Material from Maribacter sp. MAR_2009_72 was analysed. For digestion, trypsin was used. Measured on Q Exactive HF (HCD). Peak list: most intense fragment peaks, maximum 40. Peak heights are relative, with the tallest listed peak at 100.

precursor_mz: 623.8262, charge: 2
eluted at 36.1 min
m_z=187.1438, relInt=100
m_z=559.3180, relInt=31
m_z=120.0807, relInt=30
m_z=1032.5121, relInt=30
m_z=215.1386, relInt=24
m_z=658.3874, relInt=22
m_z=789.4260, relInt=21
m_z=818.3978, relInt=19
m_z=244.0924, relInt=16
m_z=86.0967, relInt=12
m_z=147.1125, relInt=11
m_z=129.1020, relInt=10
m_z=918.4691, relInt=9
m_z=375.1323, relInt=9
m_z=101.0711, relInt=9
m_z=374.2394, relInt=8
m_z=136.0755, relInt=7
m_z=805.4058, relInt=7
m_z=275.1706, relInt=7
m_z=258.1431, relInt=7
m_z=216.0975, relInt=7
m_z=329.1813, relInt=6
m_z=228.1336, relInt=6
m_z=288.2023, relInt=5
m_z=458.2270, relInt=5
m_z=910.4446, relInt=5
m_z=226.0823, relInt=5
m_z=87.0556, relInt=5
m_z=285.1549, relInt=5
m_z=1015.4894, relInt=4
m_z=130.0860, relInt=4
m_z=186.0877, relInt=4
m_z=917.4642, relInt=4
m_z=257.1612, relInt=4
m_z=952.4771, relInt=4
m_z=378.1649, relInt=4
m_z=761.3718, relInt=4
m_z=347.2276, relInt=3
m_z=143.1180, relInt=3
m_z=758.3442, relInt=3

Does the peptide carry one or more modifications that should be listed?
No, none to report.

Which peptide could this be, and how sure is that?
TINEMVGQVQK (confidence 0.99)

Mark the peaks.
L/I immonium (86.0967), N immonium (87.0556), Q immonium (101.0711), y1-H2O (129.1020), y1-NH3 (130.0860), y1 (147.1125), internal GQ (186.0877), a2 (187.1438), b2 (215.1386), internal NE-CO (216.0975), internal NE-H2O (226.0823), internal IN (228.1336), internal NE (244.0924), y2-H2O (257.1612), y2-NH3 (258.1431), y2 (275.1706), internal VGQ (285.1549), b3 (329.1813), y3 (374.2394), internal NEM (375.1323), b4 (458.2270), y5 (559.3180), y6 (658.3874), y7 (789.4260), y8 (918.4691), y9-NH3 (1015.4894), y9 (1032.5121)
Probable second peptide in the scan: VSTKEPYFVGNDNASIK [z=3] - y3 (347.2276), y7 (761.3718), b7 (805.4058), y8 (818.3978), y9 (917.4642), b8 (952.4771)